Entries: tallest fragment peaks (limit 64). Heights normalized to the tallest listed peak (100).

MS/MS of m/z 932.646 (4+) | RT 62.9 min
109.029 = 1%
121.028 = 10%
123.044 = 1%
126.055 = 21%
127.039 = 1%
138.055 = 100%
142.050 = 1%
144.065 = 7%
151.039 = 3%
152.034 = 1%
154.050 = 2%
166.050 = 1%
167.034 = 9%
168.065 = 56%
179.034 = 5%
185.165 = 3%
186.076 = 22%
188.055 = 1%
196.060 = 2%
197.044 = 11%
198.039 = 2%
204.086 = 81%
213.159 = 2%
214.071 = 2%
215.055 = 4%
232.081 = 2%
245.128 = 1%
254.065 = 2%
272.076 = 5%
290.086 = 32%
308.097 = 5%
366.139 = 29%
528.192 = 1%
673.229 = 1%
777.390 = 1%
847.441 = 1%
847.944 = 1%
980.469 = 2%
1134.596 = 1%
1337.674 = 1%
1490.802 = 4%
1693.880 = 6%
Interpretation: LVGSPFIGC[+57.0215]TVVN[+2236.7623]K (confidence 0.90)
Formula: C151H247N23O82S
Explained intensity: 79%
Backbone bonds with an ion: 3 of 13
Neutral mass: 3726.555 Da
Residues the ladder does not order: L1-V2, G3-S4, P5-I7, G8-K14
Peak identities: 138.055: oxonium HexNAc fragment; 144.065: oxonium HexNAc fragment; 168.065: oxonium HexNAc-2H2O; 185.165: a2; 186.076: oxonium HexNAc-H2O; 204.086: oxonium HexNAc; 213.159: b2; 245.128: int PF; 290.086: oxonium NeuGc-H2O; 308.097: oxonium NeuGc; 366.139: oxonium HexHexNAc; 528.192: oxonium Hex2HexNAc; 777.390: y7; 847.441: Y1(2+); 847.944: Y1(2+)+i; 1134.596: y10; 1490.802: Y0; 1693.880: Y1

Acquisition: The sample originates from Mus musculus. Sample conditions: strain: CD1; material: plasma; extract: heparin-bound fraction; health: normal pancreas. Proteins were proteolysed with trypsin. Measured on Q Exactive.